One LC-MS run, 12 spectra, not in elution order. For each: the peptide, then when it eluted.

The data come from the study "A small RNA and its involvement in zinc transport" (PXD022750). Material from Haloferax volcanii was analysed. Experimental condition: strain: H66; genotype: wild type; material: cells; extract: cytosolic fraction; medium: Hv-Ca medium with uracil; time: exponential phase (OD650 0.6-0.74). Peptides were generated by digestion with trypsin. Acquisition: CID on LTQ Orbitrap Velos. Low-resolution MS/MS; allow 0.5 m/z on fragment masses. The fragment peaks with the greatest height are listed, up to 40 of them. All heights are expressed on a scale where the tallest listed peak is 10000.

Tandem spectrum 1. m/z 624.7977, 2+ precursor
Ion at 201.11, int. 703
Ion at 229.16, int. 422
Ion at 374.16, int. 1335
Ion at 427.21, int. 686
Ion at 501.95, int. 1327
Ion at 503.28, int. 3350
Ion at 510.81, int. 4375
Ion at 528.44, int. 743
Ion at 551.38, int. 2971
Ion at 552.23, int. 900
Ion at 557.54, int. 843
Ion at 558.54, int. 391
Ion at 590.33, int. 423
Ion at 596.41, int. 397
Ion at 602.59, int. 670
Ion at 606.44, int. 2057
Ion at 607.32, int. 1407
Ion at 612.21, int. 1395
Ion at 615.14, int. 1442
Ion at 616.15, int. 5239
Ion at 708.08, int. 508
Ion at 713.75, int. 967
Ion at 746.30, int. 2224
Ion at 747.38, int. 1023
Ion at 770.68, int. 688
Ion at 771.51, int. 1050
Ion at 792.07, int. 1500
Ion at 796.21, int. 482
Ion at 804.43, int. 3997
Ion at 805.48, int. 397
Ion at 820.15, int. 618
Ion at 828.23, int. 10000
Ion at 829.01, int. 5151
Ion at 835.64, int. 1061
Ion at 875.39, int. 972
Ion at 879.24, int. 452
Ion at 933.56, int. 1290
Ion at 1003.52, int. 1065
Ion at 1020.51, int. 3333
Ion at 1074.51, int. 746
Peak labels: y4 (503.28), y6 +ML (747.38), y7 +G (804.43), y8 +E (933.56), y9 +S (1020.51), y9++ (510.81), b7 (746.30), b8 +E (875.39), b9 +Q (1003.52), b10 +A (1074.51), y9-H2O++ (501.95), b4-H2O (427.21), a2 (201.11), y3 or y6++ (374.16), y7 M+1 (805.48)
Matches: {"DISEGMLEQAR": "very strong, 99%"}
Elution time: 46.8 minutes

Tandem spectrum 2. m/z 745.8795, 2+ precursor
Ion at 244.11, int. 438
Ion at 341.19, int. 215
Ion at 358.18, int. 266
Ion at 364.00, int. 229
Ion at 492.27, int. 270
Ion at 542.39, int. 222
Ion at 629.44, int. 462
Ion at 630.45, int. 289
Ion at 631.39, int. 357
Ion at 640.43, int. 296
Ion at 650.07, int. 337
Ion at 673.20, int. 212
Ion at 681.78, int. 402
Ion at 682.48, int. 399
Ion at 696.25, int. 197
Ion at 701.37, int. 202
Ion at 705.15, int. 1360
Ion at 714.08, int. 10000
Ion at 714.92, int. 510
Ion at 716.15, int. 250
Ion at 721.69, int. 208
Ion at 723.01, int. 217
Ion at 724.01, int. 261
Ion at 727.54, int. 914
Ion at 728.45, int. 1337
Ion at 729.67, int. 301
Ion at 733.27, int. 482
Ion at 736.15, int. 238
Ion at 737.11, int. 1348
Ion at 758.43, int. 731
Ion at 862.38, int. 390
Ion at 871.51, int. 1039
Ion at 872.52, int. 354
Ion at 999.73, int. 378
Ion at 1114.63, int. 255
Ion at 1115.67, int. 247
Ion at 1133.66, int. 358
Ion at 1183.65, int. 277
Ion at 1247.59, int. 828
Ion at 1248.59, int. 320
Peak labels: y2 +PK (244.11), y3 +N (358.18), y5 +AL (542.39), y6 +S (629.44), y7 +E (758.43), y8 +I (871.51), y9 +K (999.73), y10 +D (1114.63), y11++ +M[Oxidation] (631.39), y12++ +T (681.78), b5 (492.27), b7 +KI (733.27), b8 +E (862.38), b11 +SAL (1133.66), b12 +N (1247.59), y3-NH3 (341.19), parent-H2O++ (737.11), y8 M+1 (872.52), b12 M+1 (1248.59)
Matches: {"GATM[Oxidation]DKIESALNPK": "very strong, 99%"}
Elution time: 36.5 minutes

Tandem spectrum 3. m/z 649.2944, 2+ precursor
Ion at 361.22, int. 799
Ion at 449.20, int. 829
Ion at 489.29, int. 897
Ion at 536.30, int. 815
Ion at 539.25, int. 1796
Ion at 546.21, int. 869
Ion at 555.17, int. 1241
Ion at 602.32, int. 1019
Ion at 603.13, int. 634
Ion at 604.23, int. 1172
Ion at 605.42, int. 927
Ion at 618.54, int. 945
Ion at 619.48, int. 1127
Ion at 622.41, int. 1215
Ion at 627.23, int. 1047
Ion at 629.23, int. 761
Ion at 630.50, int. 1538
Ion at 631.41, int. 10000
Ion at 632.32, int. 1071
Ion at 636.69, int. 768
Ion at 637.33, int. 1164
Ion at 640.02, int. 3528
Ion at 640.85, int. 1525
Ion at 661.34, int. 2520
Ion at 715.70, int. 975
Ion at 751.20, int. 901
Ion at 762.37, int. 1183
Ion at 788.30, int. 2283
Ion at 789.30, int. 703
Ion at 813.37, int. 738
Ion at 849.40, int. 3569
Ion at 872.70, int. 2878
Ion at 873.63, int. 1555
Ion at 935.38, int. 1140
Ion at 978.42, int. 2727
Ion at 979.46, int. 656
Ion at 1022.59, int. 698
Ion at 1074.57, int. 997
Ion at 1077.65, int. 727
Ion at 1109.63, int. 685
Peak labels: y2 +WR (361.22), y4 +GA (489.29), y5 +D (604.23), y6 +G (661.34), y7 +T (762.37), y8 +S (849.40), y9 +E (978.42), y10 +V (1077.65), y10++ (539.25), b4 (449.20), b5 +S (536.30), b6 +T (637.33), parent-H2O++ (640.02), y9 M+1 (979.46)
Matches: {"GYVESTGDGAWR": "very strong, 99%"}
Elution time: 36.8 minutes

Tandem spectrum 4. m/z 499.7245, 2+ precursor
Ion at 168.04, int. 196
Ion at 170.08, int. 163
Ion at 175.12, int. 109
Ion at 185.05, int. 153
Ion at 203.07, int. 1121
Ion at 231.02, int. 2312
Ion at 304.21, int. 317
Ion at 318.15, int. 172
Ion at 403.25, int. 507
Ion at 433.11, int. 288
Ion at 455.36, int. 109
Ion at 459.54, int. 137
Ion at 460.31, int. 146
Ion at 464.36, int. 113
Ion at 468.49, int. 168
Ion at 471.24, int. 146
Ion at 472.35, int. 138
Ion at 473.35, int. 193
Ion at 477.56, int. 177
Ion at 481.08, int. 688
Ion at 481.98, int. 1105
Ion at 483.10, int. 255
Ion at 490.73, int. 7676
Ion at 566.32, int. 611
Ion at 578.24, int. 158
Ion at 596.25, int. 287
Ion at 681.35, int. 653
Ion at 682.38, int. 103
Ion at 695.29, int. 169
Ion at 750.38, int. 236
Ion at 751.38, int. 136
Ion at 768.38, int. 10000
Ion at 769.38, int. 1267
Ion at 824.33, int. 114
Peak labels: y1 +R (175.12), y2 +E (304.21), y3 +V (403.25), y4 +Y (566.32), y5 +D (681.35), y6 +S (768.38), b2 +TE (231.02), b4 +SD (433.11), b5 +Y (596.25), b6 +V (695.29), b7 +E (824.33), y6-H2O (750.38), a2 (203.07), parent-H2O++ (490.73), y5 M+1 (682.38), y6 M+1 (769.38)
Matches: {"TESDYVER": "very strong, 99%"}
Elution time: 18.5 minutes

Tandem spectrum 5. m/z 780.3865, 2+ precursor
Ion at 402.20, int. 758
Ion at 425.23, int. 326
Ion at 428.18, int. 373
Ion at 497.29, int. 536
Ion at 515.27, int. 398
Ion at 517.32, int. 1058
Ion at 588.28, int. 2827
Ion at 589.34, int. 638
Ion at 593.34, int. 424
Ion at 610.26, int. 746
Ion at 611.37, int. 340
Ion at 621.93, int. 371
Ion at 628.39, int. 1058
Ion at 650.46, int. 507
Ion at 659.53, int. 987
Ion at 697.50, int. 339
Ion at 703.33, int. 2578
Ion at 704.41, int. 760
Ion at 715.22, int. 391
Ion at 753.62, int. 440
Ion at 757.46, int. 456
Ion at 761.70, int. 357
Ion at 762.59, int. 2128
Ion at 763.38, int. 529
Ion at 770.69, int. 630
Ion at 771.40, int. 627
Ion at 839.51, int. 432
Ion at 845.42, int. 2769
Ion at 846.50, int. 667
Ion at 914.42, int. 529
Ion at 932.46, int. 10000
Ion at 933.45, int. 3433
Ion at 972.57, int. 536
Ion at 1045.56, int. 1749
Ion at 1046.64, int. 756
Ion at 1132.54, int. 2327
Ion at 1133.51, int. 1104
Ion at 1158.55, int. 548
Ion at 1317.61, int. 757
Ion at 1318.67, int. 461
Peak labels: y3 +INR (402.20), y4 +D (517.32), y5 +A (588.28), y6 +D (703.33), y8 +AA (845.42), y9 +S (932.46), y10 +I (1045.56), y11 +S (1132.54), y13 +GQ (1317.61), y13++ (659.53), b4 (428.18), b5 +S (515.27), b6 +I (628.39), b10 (972.57), b12 +AD (1158.55), y9-H2O (914.42), b5-H2O (497.29), b6-H2O (610.26), b7-H2O (697.50), b9-H2O (839.51), parent-H2O++ (771.40), y5 M+1 (589.34), y6 M+1 (704.41), y8 M+1 (846.50), y9 M+1 (933.45), y10 M+1 (1046.64), y11 M+1 (1133.51), y13 M+1 (1318.67)
Matches: {"LEGQSISAADADINR": "very strong, 99%"}
Elution time: 36.3 minutes

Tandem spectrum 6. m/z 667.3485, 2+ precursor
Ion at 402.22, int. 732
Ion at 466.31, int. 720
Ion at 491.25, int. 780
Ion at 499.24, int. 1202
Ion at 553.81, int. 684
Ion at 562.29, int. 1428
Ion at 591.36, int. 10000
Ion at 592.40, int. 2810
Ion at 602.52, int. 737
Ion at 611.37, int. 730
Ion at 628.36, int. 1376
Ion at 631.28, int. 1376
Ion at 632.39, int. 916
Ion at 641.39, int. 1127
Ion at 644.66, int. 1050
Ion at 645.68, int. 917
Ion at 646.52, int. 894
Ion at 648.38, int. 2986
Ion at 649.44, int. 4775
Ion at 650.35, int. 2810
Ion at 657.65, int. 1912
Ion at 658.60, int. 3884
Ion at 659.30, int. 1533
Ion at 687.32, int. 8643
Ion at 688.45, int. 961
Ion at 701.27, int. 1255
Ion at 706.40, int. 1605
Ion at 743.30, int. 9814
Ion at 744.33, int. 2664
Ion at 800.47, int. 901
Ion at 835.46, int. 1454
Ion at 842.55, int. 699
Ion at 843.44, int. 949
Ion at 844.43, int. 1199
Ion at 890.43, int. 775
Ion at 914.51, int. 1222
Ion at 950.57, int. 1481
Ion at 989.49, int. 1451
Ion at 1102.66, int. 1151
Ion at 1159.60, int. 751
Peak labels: y5 (591.36), y6 +D (706.40), y7 +E (835.46), y8 +D (950.57), y9++ +R (553.81), b4 (499.24), b5 +E (628.36), b6 +D (743.30), b7 +F (890.43), b8 +V (989.49), b9 +I (1102.66), b10 +G (1159.60), b5-NH3 (611.37), parent-H2O++ (658.60), y5 M+1 (592.40), b6 M+1 (744.33)
Matches: {"LNRDEDFVIGR": "very strong, 99%"}
Elution time: 43.2 minutes

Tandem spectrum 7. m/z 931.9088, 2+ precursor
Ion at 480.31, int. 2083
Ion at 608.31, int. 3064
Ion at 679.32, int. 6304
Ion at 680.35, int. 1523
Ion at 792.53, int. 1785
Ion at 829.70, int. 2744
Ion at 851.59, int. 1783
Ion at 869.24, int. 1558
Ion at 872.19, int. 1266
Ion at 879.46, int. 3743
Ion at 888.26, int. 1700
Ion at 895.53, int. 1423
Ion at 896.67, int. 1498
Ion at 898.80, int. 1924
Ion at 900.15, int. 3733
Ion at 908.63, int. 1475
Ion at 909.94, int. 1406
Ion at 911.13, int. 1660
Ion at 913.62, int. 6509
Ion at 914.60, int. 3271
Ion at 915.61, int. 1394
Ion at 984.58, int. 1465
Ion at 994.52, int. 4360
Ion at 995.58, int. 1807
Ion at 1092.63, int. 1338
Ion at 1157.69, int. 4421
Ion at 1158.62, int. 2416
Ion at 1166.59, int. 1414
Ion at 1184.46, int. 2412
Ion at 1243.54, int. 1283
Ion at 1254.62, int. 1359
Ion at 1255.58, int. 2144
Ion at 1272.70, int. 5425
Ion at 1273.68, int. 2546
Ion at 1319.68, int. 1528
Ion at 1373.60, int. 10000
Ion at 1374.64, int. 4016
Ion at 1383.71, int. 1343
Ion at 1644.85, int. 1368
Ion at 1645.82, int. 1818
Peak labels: y4 (480.31), y6 +GA (608.31), y7 +A (679.32), y8 +I (792.53), y9 +S (879.46), y10 +D (994.52), y11 +Y (1157.69), y12 +D (1272.70), y13 +T (1373.60), y16 +GDV (1644.85), y17++ +M[Oxidation] (896.67), b8 (869.24), b11 +DSI (1184.46), b12 +A (1255.58), b14 +GA (1383.71), y12-H2O (1254.62), y7 M+1 (680.35), y10 M+1 (995.58), y11 M+1 (1158.62), y12 M+1 (1273.68), y13 M+1 (1374.64)
Matches: {"AM[Oxidation]GDVTDYDSIAGAFEGK": "very strong, 99%"}
Elution time: 63.8 minutes

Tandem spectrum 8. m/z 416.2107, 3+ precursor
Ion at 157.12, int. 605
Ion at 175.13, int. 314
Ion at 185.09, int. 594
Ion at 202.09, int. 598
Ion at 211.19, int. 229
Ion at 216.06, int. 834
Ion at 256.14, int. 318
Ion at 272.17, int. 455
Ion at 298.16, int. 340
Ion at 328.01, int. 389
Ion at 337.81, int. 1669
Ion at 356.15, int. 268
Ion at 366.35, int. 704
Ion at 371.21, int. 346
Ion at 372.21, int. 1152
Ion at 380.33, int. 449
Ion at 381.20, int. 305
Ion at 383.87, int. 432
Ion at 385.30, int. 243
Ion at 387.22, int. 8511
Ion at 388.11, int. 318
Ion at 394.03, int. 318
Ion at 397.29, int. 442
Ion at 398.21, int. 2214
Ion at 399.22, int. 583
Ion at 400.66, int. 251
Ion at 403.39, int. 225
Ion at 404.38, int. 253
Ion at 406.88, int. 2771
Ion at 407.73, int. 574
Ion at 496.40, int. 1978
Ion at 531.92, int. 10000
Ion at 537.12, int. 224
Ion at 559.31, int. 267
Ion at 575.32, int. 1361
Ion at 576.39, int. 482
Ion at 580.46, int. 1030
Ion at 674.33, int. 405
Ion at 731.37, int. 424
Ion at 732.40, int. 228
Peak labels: y1 +R (175.13), y3 +VE (403.39), y8++ (496.40), y9++ +A (531.92), y10++ +P (580.46), y10+++ (387.22), b2 +SP (185.09), b3 +A (256.14), b4 +D (371.21)
Matches: {"SPADRPYGVER": "very strong, 99%"}
Elution time: 21.2 minutes

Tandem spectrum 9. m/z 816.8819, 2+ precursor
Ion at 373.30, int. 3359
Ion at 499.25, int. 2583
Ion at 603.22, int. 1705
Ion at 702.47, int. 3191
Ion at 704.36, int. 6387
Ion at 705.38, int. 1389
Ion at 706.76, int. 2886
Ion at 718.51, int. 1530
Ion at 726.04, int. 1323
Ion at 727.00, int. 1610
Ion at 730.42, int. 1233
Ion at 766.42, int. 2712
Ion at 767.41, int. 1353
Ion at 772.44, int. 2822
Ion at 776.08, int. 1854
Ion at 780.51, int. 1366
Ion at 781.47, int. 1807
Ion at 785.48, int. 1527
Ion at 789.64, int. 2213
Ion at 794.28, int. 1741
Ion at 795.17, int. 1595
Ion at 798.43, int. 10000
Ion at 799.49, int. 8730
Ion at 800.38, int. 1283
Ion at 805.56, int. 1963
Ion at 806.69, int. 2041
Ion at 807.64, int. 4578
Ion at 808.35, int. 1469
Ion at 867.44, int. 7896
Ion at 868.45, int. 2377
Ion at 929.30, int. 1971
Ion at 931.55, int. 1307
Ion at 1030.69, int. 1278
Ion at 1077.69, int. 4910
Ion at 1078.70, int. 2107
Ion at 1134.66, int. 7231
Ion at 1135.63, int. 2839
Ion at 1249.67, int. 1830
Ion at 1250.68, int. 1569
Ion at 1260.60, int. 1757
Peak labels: y3 +PTR (373.30), y5 +TE (603.22), y6 +T (704.36), y7 +Y (867.44), y9 +PI (1077.69), y10 +G (1134.66), y11 +D (1249.67), b4 (499.25), b7 +GPI (766.42), b11 (1260.60), parent-H2O++ (807.64), y6 M+1 (705.38), b7 M+1 (767.41), y7 M+1 (868.45), y9 M+1 (1078.70), y10 M+1 (1135.63), y11 M+1 (1250.68)
Matches: {"YGYDGPIYTTEPTR": "very strong, 99%"}
Elution time: 44.1 minutes

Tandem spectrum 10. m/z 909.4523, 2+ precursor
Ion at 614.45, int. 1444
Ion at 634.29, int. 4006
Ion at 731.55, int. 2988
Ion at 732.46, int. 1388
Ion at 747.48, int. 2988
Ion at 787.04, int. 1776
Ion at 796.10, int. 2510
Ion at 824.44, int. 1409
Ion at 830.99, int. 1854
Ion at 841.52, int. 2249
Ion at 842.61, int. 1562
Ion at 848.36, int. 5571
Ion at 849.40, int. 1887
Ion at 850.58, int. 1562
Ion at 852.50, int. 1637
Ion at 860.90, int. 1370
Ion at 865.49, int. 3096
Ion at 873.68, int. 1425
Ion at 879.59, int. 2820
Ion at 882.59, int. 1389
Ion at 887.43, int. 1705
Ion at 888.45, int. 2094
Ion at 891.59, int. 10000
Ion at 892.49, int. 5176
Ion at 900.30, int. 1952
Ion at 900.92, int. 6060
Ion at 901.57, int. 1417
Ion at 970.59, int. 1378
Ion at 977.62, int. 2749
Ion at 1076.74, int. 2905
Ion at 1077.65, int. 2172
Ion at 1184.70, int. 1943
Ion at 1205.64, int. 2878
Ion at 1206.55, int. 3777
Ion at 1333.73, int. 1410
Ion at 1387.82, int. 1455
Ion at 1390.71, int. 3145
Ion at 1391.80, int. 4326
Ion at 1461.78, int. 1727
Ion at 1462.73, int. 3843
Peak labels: y5 (634.29), y6 +L (747.48), y7 +T (848.36), y8 +E (977.62), y9 +V (1076.74), y10 +E (1205.64), y11 +K (1333.73), y12 +G (1390.71), y13 +A (1461.78), y13++ (731.55), y14++ +E (796.10), y15++ +L (852.50), b8 (841.52), b9 +E (970.59), b11 +TL (1184.70), b8-NH3 (824.44), parent-H2O++ (900.92), b8 M+1 (842.61), y7 M+1 (849.40), y9 M+1 (1077.65)
Matches: {"NLEAGKEVETLGWEDK": "very strong, 99%"}
Elution time: 51.6 minutes

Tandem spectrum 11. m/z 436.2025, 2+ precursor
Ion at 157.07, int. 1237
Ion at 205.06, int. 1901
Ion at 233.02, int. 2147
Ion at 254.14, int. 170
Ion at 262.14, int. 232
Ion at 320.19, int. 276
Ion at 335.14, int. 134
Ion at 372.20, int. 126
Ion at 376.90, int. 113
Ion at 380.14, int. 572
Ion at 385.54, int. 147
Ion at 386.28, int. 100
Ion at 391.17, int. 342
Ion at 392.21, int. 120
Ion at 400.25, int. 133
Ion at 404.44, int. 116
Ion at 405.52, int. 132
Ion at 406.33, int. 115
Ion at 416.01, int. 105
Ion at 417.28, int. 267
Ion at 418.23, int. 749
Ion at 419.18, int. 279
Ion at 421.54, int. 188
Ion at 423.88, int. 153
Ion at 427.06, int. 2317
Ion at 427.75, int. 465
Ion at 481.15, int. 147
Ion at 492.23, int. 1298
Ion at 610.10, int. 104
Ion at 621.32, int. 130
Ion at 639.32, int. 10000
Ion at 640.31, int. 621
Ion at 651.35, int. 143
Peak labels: y2 +SR (262.14), y3 +E (391.17), y4 +T (492.23), y5 +F (639.32), y5++ (320.19), b2 +TM (233.02), b3 +F (380.14), y1-H2O (157.07), a2 (205.06), parent-H2O++ (427.06), y3 M+1 (392.21), y5 M+1 (640.31)
Matches: {"TMFTESR": "very strong, 99%"}
Elution time: 25.4 minutes

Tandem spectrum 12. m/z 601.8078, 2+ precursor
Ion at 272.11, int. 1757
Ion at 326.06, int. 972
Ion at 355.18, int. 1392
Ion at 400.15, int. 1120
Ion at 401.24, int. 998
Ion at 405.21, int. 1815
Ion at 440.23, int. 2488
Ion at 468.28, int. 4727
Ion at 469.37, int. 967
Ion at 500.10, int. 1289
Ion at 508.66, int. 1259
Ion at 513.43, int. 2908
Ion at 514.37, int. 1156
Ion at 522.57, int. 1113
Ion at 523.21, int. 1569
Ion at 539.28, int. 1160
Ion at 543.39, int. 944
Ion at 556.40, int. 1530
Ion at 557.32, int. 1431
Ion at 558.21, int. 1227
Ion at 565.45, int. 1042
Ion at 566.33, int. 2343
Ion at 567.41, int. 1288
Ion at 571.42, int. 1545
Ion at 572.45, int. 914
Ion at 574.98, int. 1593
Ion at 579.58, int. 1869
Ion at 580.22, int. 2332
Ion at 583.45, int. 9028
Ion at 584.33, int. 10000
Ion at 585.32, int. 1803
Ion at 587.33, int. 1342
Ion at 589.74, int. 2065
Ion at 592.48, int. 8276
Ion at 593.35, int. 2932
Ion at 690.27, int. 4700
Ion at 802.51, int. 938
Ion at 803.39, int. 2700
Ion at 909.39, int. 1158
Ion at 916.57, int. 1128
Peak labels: y6 (690.27), y7 +I (803.39), y8 +L (916.57), y10++ +SQ (566.33), b4 (400.15), b5 +I (513.43), parent-H2O++ (592.48), b5 M+1 (514.37)
Matches: {"ASQLIDEAEAR": "strong, 90%"}
Elution time: 34.6 minutes